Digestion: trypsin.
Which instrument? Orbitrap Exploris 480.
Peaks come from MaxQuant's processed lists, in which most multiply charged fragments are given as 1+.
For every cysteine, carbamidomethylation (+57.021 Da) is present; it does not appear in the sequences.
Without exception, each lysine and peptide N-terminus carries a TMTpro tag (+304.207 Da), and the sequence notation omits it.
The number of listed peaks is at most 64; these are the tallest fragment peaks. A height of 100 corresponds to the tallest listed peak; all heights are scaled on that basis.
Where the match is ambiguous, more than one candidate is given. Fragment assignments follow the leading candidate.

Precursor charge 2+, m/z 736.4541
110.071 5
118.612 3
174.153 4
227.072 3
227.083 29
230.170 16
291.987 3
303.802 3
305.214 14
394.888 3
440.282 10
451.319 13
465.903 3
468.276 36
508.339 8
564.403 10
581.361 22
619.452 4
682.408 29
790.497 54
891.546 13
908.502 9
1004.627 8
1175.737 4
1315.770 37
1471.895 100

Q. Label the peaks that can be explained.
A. y1 = 451.319, y2 = 564.403, y4 = 790.497, y5 = 891.546, y6 = 1004.627, b1 = 468.276, b2 = 581.361, b3 = 682.408, b5 = 908.502, a1 = 440.282, p = 1471.895, intact tag = 305.214

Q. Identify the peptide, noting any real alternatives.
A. YITPELK
Est. probability: 95%
Also possible: none

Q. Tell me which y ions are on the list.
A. y1, y2, y4, y5 and y6.